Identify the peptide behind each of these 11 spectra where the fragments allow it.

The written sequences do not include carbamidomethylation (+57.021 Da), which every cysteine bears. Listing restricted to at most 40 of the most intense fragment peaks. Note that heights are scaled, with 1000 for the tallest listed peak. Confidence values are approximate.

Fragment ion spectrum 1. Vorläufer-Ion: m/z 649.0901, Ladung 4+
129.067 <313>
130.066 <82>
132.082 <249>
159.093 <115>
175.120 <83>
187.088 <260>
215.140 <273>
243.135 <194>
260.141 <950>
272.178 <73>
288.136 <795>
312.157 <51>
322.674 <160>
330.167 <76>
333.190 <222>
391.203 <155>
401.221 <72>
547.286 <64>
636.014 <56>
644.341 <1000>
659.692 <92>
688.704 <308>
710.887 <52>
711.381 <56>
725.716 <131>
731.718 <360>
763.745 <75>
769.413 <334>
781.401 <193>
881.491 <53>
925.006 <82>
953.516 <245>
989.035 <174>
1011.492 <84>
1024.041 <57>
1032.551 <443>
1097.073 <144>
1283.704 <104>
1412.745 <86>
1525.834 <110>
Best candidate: TWLESAGSALRPSLLTEHPVDSAR [99%]
Modifications: none; Observed mass: 2592.331 Da
Annotated peaks:
129.067 <313> [internal AG]
130.066 <82> [unassigned]
132.082 <249> [unassigned]
159.093 <115> [imm. W]
175.120 <83> [y1]
187.088 <260> [unassigned]
215.140 <273> [internal LT]
243.135 <194> [internal LE]
260.141 <950> [a2]
272.178 <73> [unassigned]
288.136 <795> [b2]
312.157 <51> [internal PVD]
322.674 <160> [y6^2]
330.167 <76> [internal LES]
333.190 <222> [y3]
391.203 <155> [y7^2]
401.221 <72> [b3]
547.286 <64> [y5]
636.014 <56> [y18^3]
644.341 <1000> [y6]
659.692 <92> [y19^3]
688.704 <308> [y20^3]
710.887 <52> [unassigned]
711.381 <56> [y13^2]
725.716 <131> [unassigned]
731.718 <360> [y21^3]
763.745 <75> [unassigned]
769.413 <334> [y22^3]
781.401 <193> [y7]
881.491 <53> [y16^2]
925.006 <82> [y17^2]
953.516 <245> [y18^2]
989.035 <174> [y19^2]
1011.492 <84> [y9]
1024.041 <57> [b19^2]
1032.551 <443> [y20^2]
1097.073 <144> [y21^2]
1283.704 <104> [unassigned]
1412.745 <86> [unassigned]
1525.834 <110> [unassigned]

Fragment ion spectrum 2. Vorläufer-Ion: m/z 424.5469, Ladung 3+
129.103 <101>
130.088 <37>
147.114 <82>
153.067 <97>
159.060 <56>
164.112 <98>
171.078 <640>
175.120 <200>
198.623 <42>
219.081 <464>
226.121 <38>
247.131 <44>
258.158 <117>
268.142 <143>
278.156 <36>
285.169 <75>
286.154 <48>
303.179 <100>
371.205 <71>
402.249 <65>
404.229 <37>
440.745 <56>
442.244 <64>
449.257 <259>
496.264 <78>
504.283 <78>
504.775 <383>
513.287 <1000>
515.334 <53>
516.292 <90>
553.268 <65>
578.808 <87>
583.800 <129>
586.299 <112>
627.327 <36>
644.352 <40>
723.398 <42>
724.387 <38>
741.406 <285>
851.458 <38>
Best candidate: DMQRPQNVQR [99%]
Modifications: none; Observed mass: 1270.619 Da
Annotated peaks:
129.103 <101> [unassigned]
130.088 <37> [unassigned]
147.114 <82> [unassigned]
153.067 <97> [unassigned]
159.060 <56> [unassigned]
164.112 <98> [unassigned]
171.078 <640> [unassigned]
175.120 <200> [y1]
198.623 <42> [unassigned]
219.081 <464> [a2]
226.121 <38> [internal PQ]
247.131 <44> [unassigned]
258.158 <117> [unassigned]
268.142 <143> [unassigned]
278.156 <36> [unassigned]
285.169 <75> [y2-H2O]
286.154 <48> [y2-NH3]
303.179 <100> [y2]
371.205 <71> [y6^2]
402.249 <65> [y3]
404.229 <37> [unassigned]
440.745 <56> [y7-NH3^2]
442.244 <64> [unassigned]
449.257 <259> [y7^2]
496.264 <78> [internal RPQN]
504.283 <78> [unassigned]
504.775 <383> [y8-NH3^2]
513.287 <1000> [y8^2]
515.334 <53> [unassigned]
516.292 <90> [y4]
553.268 <65> [unassigned]
578.808 <87> [y9^2]
583.800 <129> [unassigned]
586.299 <112> [unassigned]
627.327 <36> [y5-NH3]
644.352 <40> [y5]
723.398 <42> [unassigned]
724.387 <38> [unassigned]
741.406 <285> [y6]
851.458 <38> [unassigned]

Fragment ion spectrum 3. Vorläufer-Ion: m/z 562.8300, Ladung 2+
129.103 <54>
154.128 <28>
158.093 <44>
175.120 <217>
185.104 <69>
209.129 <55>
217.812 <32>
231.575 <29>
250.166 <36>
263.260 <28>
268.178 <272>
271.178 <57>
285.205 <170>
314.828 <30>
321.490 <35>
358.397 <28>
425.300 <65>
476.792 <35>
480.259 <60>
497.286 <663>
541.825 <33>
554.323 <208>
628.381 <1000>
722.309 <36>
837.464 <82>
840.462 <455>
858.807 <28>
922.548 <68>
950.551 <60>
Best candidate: KRPDPTAAIR [90%]
Modifications: none; Observed mass: 1123.645 Da
Annotated peaks:
129.103 <54> [unassigned]
154.128 <28> [unassigned]
158.093 <44> [y1-NH3]
175.120 <217> [y1]
185.104 <69> [unassigned]
209.129 <55> [unassigned]
217.812 <32> [unassigned]
231.575 <29> [unassigned]
250.166 <36> [unassigned]
263.260 <28> [unassigned]
268.178 <272> [b2-NH3]
271.178 <57> [y2-NH3]
285.205 <170> [b2]
314.828 <30> [unassigned]
321.490 <35> [unassigned]
358.397 <28> [unassigned]
425.300 <65> [unassigned]
476.792 <35> [unassigned]
480.259 <60> [b4-NH3]
497.286 <663> [b4]
541.825 <33> [unassigned]
554.323 <208> [parent-NH3^2]
628.381 <1000> [y6]
722.309 <36> [unassigned]
837.464 <82> [b8]
840.462 <455> [y8]
858.807 <28> [unassigned]
922.548 <68> [a9]
950.551 <60> [b9]

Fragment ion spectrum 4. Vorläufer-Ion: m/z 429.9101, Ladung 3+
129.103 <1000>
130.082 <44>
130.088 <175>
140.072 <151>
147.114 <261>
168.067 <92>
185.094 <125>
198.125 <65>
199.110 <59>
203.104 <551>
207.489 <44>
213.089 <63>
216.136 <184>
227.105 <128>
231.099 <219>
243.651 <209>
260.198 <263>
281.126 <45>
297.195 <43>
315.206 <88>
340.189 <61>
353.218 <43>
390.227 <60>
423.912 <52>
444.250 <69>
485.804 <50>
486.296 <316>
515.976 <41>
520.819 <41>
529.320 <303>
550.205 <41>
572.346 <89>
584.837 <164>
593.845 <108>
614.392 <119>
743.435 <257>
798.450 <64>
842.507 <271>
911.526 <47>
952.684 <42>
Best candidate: TESKVEKPEIK [99%]
Modifications: none; Observed mass: 1286.708 Da
Annotated peaks:
129.103 <1000> [y1-H2O]
130.082 <44> [unassigned]
130.088 <175> [y1-NH3]
140.072 <151> [unassigned]
147.114 <261> [y1]
168.067 <92> [unassigned]
185.094 <125> [unassigned]
198.125 <65> [internal SK-H2O]
199.110 <59> [internal PE-CO]
203.104 <551> [a2]
207.489 <44> [unassigned]
213.089 <63> [b2-H2O]
216.136 <184> [internal SK]
227.105 <128> [internal PE]
231.099 <219> [b2]
243.651 <209> [y4^2]
260.198 <263> [y2]
281.126 <45> [unassigned]
297.195 <43> [internal SKV-H2O]
315.206 <88> [internal SKV]
340.189 <61> [internal PEI]
353.218 <43> [y9^3]
390.227 <60> [unassigned]
423.912 <52> [parent-H2O^3]
444.250 <69> [internal ESKV]
485.804 <50> [y8^2]
486.296 <316> [y4]
515.976 <41> [unassigned]
520.819 <41> [unassigned]
529.320 <303> [y9^2]
550.205 <41> [unassigned]
572.346 <89> [unassigned]
584.837 <164> [y10-H2O^2]
593.845 <108> [y10^2]
614.392 <119> [y5]
743.435 <257> [y6]
798.450 <64> [unassigned]
842.507 <271> [y7]
911.526 <47> [unassigned]
952.684 <42> [unassigned]

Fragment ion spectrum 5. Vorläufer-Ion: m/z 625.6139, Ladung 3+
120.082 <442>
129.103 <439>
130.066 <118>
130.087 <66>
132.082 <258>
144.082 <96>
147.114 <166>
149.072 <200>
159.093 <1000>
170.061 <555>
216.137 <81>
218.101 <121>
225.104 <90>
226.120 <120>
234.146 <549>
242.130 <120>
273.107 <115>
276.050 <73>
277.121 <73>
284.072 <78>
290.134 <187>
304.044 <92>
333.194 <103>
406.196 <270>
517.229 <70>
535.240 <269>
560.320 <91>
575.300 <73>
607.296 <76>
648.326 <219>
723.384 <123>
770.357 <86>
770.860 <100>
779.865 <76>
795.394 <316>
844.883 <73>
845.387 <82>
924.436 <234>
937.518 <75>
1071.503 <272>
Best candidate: WMEDNKFEFLEGDSK [99%]
Modifications: none; Observed mass: 1873.820 Da
Annotated peaks:
120.082 <442> [imm. F]
129.103 <439> [y1-H2O]
130.066 <118> [unassigned]
130.087 <66> [y1-NH3]
132.082 <258> [unassigned]
144.082 <96> [unassigned]
147.114 <166> [y1]
149.072 <200> [unassigned]
159.093 <1000> [imm. W]
170.061 <555> [unassigned]
216.137 <81> [y2-H2O]
218.101 <121> [unassigned]
225.104 <90> [unassigned]
226.120 <120> [unassigned]
234.146 <549> [y2]
242.130 <120> [unassigned]
273.107 <115> [unassigned]
276.050 <73> [unassigned]
277.121 <73> [internal FE]
284.072 <78> [unassigned]
290.134 <187> [a2]
304.044 <92> [unassigned]
333.194 <103> [unassigned]
406.196 <270> [y4]
517.229 <70> [y5-H2O]
535.240 <269> [y5]
560.320 <91> [unassigned]
575.300 <73> [unassigned]
607.296 <76> [unassigned]
648.326 <219> [y6]
723.384 <123> [unassigned]
770.357 <86> [y13-H2O^2]
770.860 <100> [y13-H2O^2+i]
779.865 <76> [unassigned]
795.394 <316> [y7]
844.883 <73> [y14^2]
845.387 <82> [y14^2+i]
924.436 <234> [y8]
937.518 <75> [unassigned]
1071.503 <272> [y9]

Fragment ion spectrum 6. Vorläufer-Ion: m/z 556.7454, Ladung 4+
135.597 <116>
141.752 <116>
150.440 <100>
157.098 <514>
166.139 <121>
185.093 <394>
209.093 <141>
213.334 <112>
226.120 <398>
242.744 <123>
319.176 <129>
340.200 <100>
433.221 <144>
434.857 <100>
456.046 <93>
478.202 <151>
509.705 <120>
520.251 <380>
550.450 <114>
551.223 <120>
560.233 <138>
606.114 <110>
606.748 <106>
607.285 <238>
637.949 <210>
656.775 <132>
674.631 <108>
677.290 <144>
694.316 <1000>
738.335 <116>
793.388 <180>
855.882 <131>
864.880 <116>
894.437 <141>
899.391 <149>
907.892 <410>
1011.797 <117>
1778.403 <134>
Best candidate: SPQPSGSGQDHDHTVSSSNSGR [90%]
Modifications: none; Observed mass: 2222.952 Da
Annotated peaks:
135.597 <116> [unassigned]
141.752 <116> [unassigned]
150.440 <100> [unassigned]
157.098 <514> [a2]
166.139 <121> [unassigned]
185.093 <394> [b2]
209.093 <141> [unassigned]
213.334 <112> [unassigned]
226.120 <398> [internal PQ]
242.744 <123> [unassigned]
319.176 <129> [y3]
340.200 <100> [unassigned]
433.221 <144> [y4]
434.857 <100> [unassigned]
456.046 <93> [unassigned]
478.202 <151> [unassigned]
509.705 <120> [unassigned]
520.251 <380> [y5]
550.450 <114> [unassigned]
551.223 <120> [unassigned]
560.233 <138> [unassigned]
606.114 <110> [unassigned]
606.748 <106> [unassigned]
607.285 <238> [y6]
637.949 <210> [y19^3]
656.775 <132> [b13-H2O^2]
674.631 <108> [unassigned]
677.290 <144> [y7-NH3]
694.316 <1000> [y7]
738.335 <116> [unassigned]
793.388 <180> [y8]
855.882 <131> [unassigned]
864.880 <116> [unassigned]
894.437 <141> [y9]
899.391 <149> [unassigned]
907.892 <410> [y18^2]
1011.797 <117> [unassigned]
1778.403 <134> [unassigned]

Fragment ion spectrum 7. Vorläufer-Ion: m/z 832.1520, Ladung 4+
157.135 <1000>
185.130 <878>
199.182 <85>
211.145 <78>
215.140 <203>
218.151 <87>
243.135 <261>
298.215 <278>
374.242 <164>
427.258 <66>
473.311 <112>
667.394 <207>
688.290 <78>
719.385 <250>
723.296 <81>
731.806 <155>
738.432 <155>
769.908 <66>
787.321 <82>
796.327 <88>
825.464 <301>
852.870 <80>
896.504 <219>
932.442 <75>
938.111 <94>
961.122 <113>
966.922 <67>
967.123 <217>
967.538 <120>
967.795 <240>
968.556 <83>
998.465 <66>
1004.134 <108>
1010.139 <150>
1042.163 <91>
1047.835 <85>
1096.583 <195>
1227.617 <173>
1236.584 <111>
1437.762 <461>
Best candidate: ALLESGANVEDHNENGHTPLMEAASAGHVGVAK [99%]
Modifications: none; Observed mass: 3324.579 Da
Annotated peaks:
157.135 <1000> [a2]
185.130 <878> [b2]
199.182 <85> [unassigned]
211.145 <78> [internal PL]
215.140 <203> [internal LE-CO]
218.151 <87> [y2]
243.135 <261> [internal LE]
298.215 <278> [b3]
374.242 <164> [y4]
427.258 <66> [b4]
473.311 <112> [y5]
667.394 <207> [y7]
688.290 <78> [unassigned]
719.385 <250> [y15^2]
723.296 <81> [unassigned]
731.806 <155> [unassigned]
738.432 <155> [y8]
769.908 <66> [y16^2]
787.321 <82> [unassigned]
796.327 <88> [unassigned]
825.464 <301> [y9]
852.870 <80> [unassigned]
896.504 <219> [y10]
932.442 <75> [unassigned]
938.111 <94> [y28^3]
961.122 <113> [unassigned]
966.922 <67> [unassigned]
967.123 <217> [y29^3]
967.538 <120> [y11]
967.795 <240> [unassigned]
968.556 <83> [unassigned]
998.465 <66> [unassigned]
1004.134 <108> [unassigned]
1010.139 <150> [y30^3]
1042.163 <91> [unassigned]
1047.835 <85> [y31^3]
1096.583 <195> [y12]
1227.617 <173> [y13]
1236.584 <111> [b12]
1437.762 <461> [y15]

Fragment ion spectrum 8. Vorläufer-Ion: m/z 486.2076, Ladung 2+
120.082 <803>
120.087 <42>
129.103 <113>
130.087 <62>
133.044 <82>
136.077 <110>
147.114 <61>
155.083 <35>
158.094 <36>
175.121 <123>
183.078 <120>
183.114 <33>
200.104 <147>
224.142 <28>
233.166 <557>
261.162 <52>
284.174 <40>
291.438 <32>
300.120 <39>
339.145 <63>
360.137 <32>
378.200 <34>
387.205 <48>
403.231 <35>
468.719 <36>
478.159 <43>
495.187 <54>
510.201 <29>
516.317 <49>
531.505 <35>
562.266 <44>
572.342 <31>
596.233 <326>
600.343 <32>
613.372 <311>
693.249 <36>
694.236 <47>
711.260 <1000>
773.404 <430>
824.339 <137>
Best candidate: FIDTCCR [90%]
Modifications: only the fixed ones; Observed mass: 970.401 Da
Annotated peaks:
120.082 <803> [imm. F]
120.087 <42> [unassigned]
129.103 <113> [unassigned]
130.087 <62> [unassigned]
133.044 <82> [imm. C(cam)]
136.077 <110> [unassigned]
147.114 <61> [unassigned]
155.083 <35> [unassigned]
158.094 <36> [y1-NH3]
175.121 <123> [y1]
183.078 <120> [unassigned]
183.114 <33> [unassigned]
200.104 <147> [unassigned]
224.142 <28> [unassigned]
233.166 <557> [a2]
261.162 <52> [b2]
284.174 <40> [unassigned]
291.438 <32> [unassigned]
300.120 <39> [unassigned]
339.145 <63> [unassigned]
360.137 <32> [unassigned]
378.200 <34> [unassigned]
387.205 <48> [unassigned]
403.231 <35> [unassigned]
468.719 <36> [unassigned]
478.159 <43> [y3-NH3]
495.187 <54> [y3]
510.201 <29> [unassigned]
516.317 <49> [unassigned]
531.505 <35> [unassigned]
562.266 <44> [unassigned]
572.342 <31> [unassigned]
596.233 <326> [y4]
600.343 <32> [unassigned]
613.372 <311> [unassigned]
693.249 <36> [y5-H2O]
694.236 <47> [y5-NH3]
711.260 <1000> [y5]
773.404 <430> [unassigned]
824.339 <137> [y6]

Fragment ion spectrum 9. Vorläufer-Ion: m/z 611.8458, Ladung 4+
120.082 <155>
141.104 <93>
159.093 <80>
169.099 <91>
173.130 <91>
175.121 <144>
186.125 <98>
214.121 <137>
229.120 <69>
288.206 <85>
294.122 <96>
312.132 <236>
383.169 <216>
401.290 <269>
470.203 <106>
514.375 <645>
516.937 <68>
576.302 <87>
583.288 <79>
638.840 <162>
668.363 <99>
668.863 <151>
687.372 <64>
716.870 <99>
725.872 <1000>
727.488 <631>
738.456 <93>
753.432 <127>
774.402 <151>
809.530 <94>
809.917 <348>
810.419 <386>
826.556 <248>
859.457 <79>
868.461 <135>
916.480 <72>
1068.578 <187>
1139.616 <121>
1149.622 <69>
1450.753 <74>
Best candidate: no confident match
Observed mass: 2443.354 Da

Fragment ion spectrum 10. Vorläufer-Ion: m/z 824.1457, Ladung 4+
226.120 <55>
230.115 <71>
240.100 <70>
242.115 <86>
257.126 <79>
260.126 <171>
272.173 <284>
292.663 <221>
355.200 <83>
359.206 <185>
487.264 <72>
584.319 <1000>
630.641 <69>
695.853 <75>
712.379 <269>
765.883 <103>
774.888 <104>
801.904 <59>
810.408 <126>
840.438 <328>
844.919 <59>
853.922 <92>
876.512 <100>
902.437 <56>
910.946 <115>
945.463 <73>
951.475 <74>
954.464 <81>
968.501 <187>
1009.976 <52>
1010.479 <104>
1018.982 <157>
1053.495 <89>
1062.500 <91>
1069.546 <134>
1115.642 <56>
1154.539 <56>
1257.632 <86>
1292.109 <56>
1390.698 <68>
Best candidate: SATLPHRLPAACNGTASNSESTTQQQPQSPR with an M+1 precursor [90%]
Modifications: only the fixed ones; Observed mass: 3292.554 Da (M+1 peak)
Annotated peaks:
226.120 <55> [internal QP]
230.115 <71> [internal TQ]
240.100 <70> [unassigned]
242.115 <86> [b3-H2O]
257.126 <79> [internal QQ]
260.126 <171> [b3]
272.173 <284> [y2]
292.663 <221> [y5^2]
355.200 <83> [b4-H2O]
359.206 <185> [y3]
487.264 <72> [y4]
584.319 <1000> [y5]
630.641 <69> [unassigned]
695.853 <75> [unassigned]
712.379 <269> [y6]
765.883 <103> [b15-NH3^2]
774.888 <104> [unassigned]
801.904 <59> [unassigned]
810.408 <126> [unassigned]
840.438 <328> [y7]
844.919 <59> [b17-NH3^2]
853.922 <92> [unassigned]
876.512 <100> [b8]
902.437 <56> [unassigned]
910.946 <115> [unassigned]
945.463 <73> [b19-NH3^2]
951.475 <74> [y8-NH3]
954.464 <81> [unassigned]
968.501 <187> [y8]
1009.976 <52> [b20-NH3^2]
1010.479 <104> [b20-NH3^2+i]
1018.982 <157> [unassigned]
1053.495 <89> [b21-NH3^2]
1062.500 <91> [unassigned]
1069.546 <134> [y9]
1115.642 <56> [b11]
1154.539 <56> [b23-NH3^2]
1257.632 <86> [y11]
1292.109 <56> [unassigned]
1390.698 <68> [unassigned]

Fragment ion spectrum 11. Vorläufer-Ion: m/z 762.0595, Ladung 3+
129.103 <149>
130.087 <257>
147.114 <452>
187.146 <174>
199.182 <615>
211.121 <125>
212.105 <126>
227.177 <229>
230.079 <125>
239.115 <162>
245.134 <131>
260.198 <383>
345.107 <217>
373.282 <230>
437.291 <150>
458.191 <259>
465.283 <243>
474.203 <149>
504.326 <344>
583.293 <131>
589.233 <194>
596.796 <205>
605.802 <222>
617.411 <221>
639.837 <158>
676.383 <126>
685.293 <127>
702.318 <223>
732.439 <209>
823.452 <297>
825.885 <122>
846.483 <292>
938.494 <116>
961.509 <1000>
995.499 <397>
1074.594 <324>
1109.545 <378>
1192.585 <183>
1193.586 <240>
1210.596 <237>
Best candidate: no peptide assigned
Observed mass: 2283.157 Da

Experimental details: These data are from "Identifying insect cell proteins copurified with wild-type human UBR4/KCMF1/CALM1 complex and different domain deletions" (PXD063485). Taxonomy: Trichoplusia ni. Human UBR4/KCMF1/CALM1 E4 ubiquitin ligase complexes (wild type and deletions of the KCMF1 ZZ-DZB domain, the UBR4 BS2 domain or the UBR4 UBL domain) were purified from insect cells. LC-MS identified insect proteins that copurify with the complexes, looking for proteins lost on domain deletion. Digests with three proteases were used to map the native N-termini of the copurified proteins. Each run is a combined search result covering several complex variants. Recorded for this sample: strain: High Five cells; material: purified recombinant human UBR4/KCMF1/CALM1 complex with copurified insect proteins; extract: HisTrap affinity and size-exclusion purification. The protein sample was treated with trypsin for digestion. The instrument in this experiment was Orbitrap Exploris 480; ions were fragmented by HCD.